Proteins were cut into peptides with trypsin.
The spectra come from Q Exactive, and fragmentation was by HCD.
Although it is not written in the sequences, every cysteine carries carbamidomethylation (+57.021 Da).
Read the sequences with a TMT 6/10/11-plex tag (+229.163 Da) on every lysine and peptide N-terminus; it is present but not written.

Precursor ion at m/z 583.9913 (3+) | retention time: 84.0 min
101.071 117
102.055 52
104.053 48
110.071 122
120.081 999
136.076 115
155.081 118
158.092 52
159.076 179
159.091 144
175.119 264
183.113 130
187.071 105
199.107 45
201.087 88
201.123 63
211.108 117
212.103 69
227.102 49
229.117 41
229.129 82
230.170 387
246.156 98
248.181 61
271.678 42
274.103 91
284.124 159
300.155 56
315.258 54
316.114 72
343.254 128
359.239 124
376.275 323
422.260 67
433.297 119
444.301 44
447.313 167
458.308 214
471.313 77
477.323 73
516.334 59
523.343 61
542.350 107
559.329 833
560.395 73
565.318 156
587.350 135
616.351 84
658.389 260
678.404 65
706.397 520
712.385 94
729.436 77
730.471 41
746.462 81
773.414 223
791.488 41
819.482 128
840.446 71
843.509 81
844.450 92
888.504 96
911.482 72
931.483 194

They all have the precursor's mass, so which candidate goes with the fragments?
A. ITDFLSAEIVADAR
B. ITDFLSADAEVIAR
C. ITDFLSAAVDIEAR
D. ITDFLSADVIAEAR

Candidate B. Compare the matched b and y ions: 10 for A, 14 for B, 10 for C and 11 for D.

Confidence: 0.99
Peak assignments:
immonium E: 102.055
immonium F: 120.081
y1-NH3: 158.092
internal SA: 159.076
y1: 175.119
internal LS-H2O: 183.113
internal AD: 187.071
internal AE: 201.087
internal LS: 201.123
internal EV-H2O: 211.108
internal EV: 229.117
y2-NH3: 229.129
whole tag: 230.170
y2: 246.156
internal SAD: 274.103
internal AEV: 300.155
a1: 315.258
internal DAE: 316.114
b1: 343.254
y3: 359.239
b2: 444.301
y4: 458.308
b3: 559.329
y5: 587.350
y6: 658.389
a4: 678.404
b4: 706.397
y7: 773.414
a5: 791.488
b5: 819.482
y8: 844.450
b6-H2O: 888.504
y9: 931.483